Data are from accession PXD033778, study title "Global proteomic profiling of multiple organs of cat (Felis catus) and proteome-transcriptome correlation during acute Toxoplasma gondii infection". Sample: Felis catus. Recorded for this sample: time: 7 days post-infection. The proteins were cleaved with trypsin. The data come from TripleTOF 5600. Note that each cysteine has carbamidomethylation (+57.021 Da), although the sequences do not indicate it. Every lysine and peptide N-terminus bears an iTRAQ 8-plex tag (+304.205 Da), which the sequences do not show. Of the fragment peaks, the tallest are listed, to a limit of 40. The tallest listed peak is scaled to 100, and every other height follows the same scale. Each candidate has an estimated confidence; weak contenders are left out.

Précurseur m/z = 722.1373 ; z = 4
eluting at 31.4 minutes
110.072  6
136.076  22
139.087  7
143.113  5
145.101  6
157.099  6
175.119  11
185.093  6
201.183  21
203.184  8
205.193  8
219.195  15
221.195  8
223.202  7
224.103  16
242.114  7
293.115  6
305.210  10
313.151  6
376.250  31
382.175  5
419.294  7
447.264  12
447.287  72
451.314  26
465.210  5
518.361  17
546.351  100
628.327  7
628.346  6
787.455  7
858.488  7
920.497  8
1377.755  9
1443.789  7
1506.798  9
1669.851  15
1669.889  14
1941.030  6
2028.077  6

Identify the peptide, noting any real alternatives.
AAVPSGASTGIYEALELRDNDK, probability 0.99

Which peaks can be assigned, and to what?
136.076 immonium Y | 185.093 int PS | 224.103 int PSG-H2O | 242.114 int PSG | 305.210 whole tag | 313.151 int PSGA | 376.250 b(1) | 419.294 a(2) | 447.287 b(2) | 451.314 y(1) | 518.361 a(3) | 546.351 b(3) | 628.327 y(21)⁴⁺ | 787.455 b(6) | 858.488 b(7) | 920.497 y(13)²⁺ | 1377.755 y(9) | 1506.798 y(10) | 1669.851 y(11) | 1941.030 y(14) | 2028.077 y(15)